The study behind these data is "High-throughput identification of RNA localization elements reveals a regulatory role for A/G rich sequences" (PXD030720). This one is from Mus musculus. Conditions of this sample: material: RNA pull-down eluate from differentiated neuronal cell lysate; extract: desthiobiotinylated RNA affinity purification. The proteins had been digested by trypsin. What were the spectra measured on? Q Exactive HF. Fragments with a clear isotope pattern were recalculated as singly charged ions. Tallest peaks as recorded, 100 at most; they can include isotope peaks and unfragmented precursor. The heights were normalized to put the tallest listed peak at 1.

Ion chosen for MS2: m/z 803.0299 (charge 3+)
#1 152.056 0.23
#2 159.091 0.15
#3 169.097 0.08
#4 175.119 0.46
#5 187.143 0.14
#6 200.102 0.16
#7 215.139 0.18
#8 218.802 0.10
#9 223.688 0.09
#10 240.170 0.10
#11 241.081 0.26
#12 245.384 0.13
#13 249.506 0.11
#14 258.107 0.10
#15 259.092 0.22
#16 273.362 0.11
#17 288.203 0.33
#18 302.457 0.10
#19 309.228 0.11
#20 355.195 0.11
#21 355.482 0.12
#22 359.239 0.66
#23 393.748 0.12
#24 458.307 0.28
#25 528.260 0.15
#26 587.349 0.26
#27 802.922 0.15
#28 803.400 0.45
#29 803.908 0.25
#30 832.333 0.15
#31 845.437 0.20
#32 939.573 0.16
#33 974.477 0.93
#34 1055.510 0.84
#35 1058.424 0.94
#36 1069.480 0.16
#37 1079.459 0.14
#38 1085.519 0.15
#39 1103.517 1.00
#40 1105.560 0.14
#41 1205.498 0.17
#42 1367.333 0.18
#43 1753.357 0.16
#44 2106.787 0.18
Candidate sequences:
- ELGDSSGEGPEFVEEEEEVALR - 99%
Modifications: none | Calculated mass: 2406.0711 Da | Precursor mass error: -1.3 ppm | Explained intensity: 55% | Cleavages seen: 11 of 21 | Source protein: Chromodomain-helicase-DNA-binding protein 4 (Chd4, Q6PDQ2) | Taxon: Mus musculus | Measured neutral mass: 2406.068 Da
Annotation:
y(1)	175.12
a(2)	215.14
int. EE-18	241.08
int. EE	259.09
y(2)	288.20
y(3)	359.24
y(4)	458.31
y(5)	587.35
b(9)	832.33
y(7)	845.44
y(8)	974.48
b(11)	1058.42
y(9)-18	1085.52
y(9)	1103.52
b(12)	1205.50